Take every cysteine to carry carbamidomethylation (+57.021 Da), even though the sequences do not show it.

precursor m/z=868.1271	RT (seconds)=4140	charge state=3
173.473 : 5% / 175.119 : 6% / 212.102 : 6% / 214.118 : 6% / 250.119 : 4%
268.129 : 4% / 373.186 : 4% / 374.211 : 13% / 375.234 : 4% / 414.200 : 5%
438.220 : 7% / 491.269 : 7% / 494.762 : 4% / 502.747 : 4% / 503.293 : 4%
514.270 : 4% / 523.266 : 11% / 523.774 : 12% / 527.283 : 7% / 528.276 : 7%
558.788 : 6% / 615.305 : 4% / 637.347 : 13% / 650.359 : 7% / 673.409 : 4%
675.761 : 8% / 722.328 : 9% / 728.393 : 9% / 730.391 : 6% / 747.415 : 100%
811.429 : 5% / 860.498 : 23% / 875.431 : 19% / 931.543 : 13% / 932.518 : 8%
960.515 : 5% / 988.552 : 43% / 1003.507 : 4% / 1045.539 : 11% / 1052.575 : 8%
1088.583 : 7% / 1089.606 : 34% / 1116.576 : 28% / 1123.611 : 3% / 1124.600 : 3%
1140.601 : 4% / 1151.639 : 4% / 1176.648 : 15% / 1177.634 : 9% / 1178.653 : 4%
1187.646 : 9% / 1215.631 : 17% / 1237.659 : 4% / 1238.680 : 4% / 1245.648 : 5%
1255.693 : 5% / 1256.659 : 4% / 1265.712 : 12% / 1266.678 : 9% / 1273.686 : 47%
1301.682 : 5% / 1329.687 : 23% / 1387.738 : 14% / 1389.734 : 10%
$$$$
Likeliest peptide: IREESLM[Oxidation]LGAVNPSTGALPFQSLR, high
Mods: oxidation on M7
Calculated mass: 2601.3585 Da
Precursor error: +0.4 ppm
Explained intensity: 79%
Bonds covered: 19 of 23
Source protein: Guanidino acid hydrolase, mitochondrial (Agmat, A2AS89)
Protein positions: 103-126
Organism: Mus musculus
Stretches of unproven order: I1-E4, S22-L23
Peak labels: 175.119 -> y1 | 375.234 -> y3 | 503.293 -> y4 | 650.359 -> y5 | 747.415 -> y6 | 374.211 -> y6++ | 860.498 -> y7 | 931.543 -> y8 | 988.552 -> y9 | 1089.606 -> y10 | 1176.648 -> y11 | 1273.686 -> y12 | 637.347 -> y12++ | 1387.738 -> y13 | 528.276 -> b4 | 615.305 -> b5 | 728.393 -> b6 | 875.431 -> b7 | 438.220 -> b7++ | 494.762 -> b8++ | 1045.539 -> b9 | 523.266 -> b9++ | 1116.576 -> b10 | 558.788 -> b10++ | 1215.631 -> b11 | 1329.687 -> b12 | 730.391 -> y6-NH3 | 1255.693 -> y12-H2O | 1256.659 -> y12-NH3 | 811.429 -> b7-CH4SO | 514.270 -> b9-H2O++ | 1052.575 -> b10-CH4SO | 1151.639 -> b11-CH4SO | 1187.646 -> a11 | 1301.682 -> p++ | 212.102 -> internal-NP | 214.118 -> internal-VN | 373.186 -> internal-PFQ | 414.200 -> internal-PSTGA | 527.283 -> internal-PSTGAL

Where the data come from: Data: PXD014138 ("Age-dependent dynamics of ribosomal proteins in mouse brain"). The sample under study is from Mus musculus. Proteins were digested with trypsin. Mass spectrometer: Orbitrap Fusion.